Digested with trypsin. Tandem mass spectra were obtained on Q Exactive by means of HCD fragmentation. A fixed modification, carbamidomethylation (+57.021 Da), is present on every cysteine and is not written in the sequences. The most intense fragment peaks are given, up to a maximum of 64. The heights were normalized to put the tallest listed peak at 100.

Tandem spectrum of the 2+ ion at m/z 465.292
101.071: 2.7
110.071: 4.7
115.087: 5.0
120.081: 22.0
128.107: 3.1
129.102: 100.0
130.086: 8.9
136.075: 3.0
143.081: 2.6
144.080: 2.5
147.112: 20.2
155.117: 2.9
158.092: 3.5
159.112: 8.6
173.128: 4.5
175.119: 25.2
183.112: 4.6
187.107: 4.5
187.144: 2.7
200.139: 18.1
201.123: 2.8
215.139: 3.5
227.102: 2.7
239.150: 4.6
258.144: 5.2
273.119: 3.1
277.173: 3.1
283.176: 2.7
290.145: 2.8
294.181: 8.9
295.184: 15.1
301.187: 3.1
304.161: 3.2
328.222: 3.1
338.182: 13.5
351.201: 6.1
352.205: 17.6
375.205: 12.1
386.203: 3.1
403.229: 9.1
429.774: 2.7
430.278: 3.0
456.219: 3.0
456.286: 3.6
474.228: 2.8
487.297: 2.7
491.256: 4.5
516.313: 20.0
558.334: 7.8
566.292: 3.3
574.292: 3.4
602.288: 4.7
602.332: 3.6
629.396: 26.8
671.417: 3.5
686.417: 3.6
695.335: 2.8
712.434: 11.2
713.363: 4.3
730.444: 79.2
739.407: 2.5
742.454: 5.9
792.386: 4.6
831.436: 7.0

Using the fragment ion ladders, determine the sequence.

A neutral mass of 928.569 Da follows from the precursor at m/z 465.292 with charge 2+.

Take water plus a proton (19.018) as the start and read the y series from the C-terminus:
y1 175.119: +156.101 = R
y2 290.145: +115.026 = D
y3 403.229: +113.084 = L/I
y4 516.313: +113.084 = L/I
y5 629.396: +113.083 = L/I
y6 730.444: +101.048 = T
MH+ exceeds the last y ion by 199.13, corresponding to a gap that fits A + K (order open)

b series read N-terminus first; origin at a proton (1.007):
b2 200.139: +199.132 = a gap that fits A + K (order open)
b3 301.187: +101.048 = T

Putting the steps together: (199.132 Da)TLLLDR. This is not a full sequence. L stands for leucine or isoleucine, which have the same mass.

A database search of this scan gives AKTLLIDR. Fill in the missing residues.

AK weighs 199.132, for the gap of 199.132.
Calculated mass 928.571 Da; observed 928.569 Da.

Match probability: 99%
Interpreted peaks:
730.444  y6
629.396  y5
175.119  y1
516.313  y4
200.139  b2
712.434  y6-H2O
403.229  y3
183.112  b2-NH3
456.286  precursor-H2O^2
158.092  y1-NH3
301.187  b3
273.119  y2-NH3
328.222  int(TLL)
386.203  y3-NH3
290.145  y2
283.176  b3-H2O
429.774  y7^2